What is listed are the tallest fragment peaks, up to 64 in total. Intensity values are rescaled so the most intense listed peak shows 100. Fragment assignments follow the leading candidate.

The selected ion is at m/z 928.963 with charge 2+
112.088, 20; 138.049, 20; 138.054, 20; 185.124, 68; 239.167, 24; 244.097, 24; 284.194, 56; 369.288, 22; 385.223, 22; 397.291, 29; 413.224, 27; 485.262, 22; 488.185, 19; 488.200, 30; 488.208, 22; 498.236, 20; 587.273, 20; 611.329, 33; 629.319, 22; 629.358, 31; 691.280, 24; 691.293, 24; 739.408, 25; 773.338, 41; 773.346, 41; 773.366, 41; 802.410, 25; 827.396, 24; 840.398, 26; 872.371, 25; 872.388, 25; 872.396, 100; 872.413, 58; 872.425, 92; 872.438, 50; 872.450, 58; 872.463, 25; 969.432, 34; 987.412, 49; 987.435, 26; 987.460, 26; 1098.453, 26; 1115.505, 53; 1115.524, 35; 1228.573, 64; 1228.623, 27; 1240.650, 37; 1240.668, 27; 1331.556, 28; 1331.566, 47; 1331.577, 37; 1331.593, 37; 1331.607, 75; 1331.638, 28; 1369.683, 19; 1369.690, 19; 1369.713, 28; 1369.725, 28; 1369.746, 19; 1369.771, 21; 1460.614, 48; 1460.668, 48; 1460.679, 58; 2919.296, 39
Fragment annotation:
488.20  y4
773.35  y6
872.41  y7
987.44  y8
1115.51  y9
1228.57  y10
1331.59  y11
1460.61  y12
185.12  b2
284.19  b3
397.29  b4
629.32  b6
1240.67  b11
1369.71  b12
244.10  y2-H2O
969.43  y8-H2O
1098.45  y9-NH3
611.33  b6-H2O
369.29  a4
385.22  internal VRE
112.09  immonium R-NH3
Interpretation: LAVLECLQDVREPENE - confident
Elemental formula: C78H129N21O29S
Theoretical neutral mass: 1855.8986 Da
Explained intensity: 34%
Backbone bonds with an ion: 11 of 15
Protein: Golgi apparatus protein 1 (GLG1, Q92896)
Taxon: Homo sapiens
Neutral mass: 1855.911 Da
Order taken from the database: L1-A2, P13-E16

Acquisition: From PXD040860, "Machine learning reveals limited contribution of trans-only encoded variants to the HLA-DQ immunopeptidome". The sample comes from Homo sapiens. Recorded for this sample: run type: fraction series; strain: IHW09063; material: HLA-homozygous B lymphoblastoid cells; medium: RPMI with 15% fetal bovine serum and sodium pyruvate; extract: HLA-DQ-bound peptides (SPVL3 antibody affinity eluate); fraction: RP-HPLC fraction 24. Protease digestion: not performed. MS instrument: TripleTOF 5600.